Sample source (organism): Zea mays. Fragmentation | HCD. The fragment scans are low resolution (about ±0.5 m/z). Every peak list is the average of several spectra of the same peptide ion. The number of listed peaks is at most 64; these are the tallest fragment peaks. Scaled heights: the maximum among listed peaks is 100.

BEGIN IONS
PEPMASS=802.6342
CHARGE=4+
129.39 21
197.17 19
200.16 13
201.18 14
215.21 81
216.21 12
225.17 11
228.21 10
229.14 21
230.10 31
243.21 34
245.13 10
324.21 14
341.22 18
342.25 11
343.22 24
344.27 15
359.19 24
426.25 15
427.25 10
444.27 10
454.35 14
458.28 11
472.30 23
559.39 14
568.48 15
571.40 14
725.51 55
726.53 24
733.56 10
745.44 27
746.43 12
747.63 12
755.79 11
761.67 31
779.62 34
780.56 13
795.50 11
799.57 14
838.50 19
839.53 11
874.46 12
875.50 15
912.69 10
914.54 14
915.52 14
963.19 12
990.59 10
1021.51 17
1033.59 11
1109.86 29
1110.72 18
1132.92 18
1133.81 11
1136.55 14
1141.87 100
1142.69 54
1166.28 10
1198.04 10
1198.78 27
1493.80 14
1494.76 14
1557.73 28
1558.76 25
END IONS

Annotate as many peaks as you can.
m/z 215.21: a2
m/z 225.17: b2-H2O
m/z 243.21: b2
m/z 324.21: b3-H2O
m/z 454.35: y4-H2O
m/z 472.30: y4
m/z 559.39: y5
m/z 745.44: y7
m/z 746.43: y7 13C
m/z 761.67: b13++ or y20+++
m/z 779.62: y14++
m/z 795.50: b7-H2O
m/z 874.46: y8
m/z 912.69: y16++
m/z 963.19: y17++
m/z 1021.51: y9
m/z 1136.55: y10
m/z 1141.87: y20++
m/z 1198.04: y21++
m/z 1557.73: y14
m/z 1558.76: y14 13C

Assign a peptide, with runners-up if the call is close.
EIVEDNILPFLTHEPPNIDM(ox)EGESTSHK
Reliability: almost certain
Other candidates: none in contention